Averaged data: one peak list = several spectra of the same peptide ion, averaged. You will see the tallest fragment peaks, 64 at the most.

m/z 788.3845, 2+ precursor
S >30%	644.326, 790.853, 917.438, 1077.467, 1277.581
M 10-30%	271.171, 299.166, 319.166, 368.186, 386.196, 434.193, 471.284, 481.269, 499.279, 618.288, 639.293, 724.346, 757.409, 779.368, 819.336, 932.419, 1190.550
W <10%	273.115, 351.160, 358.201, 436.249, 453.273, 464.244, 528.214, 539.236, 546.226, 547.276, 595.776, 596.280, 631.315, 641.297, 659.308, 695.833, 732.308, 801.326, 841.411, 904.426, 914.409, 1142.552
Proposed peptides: {"GAGISIC[+57.0215]C[+57.0215]LPIDGSR": "near certain"}
Formula: C64H110N20O22S2
Calculated monoisotopic mass: 1574.7545 Da
Order taken from the database: G1-A2, G13-R15
Interpreted peaks: 271.171 is a4, 299.166 is b4, 319.166 is y3, 358.201 is a5, 368.186 is b5-H2O, 386.196 is b5, 434.193 is y4, 471.284 is a6, 481.269 is b6-H2O, 499.279 is b6, 539.236 is y9²⁺, 547.276 is y5, 595.776 is y10²⁺, 596.280 is y10²⁺ iso1, 631.315 is a7, 639.293 is y11²⁺, 641.297 is b7-H2O, 644.326 is y6, 659.308 is b7, 695.833 is y12²⁺, 724.346 is y13²⁺, 757.409 is y7, 779.368 is precursor-H2O²⁺, 801.326 is b8-H2O, 819.336 is b8, 904.426 is a9, 914.409 is b9-H2O, 917.438 is y8, 932.419 is b9, 1077.467 is y9, 1142.552 is b11, 1190.550 is y10, 1277.581 is y11

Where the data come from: Taxon: Zea mays. Peptide fragmentation: CID.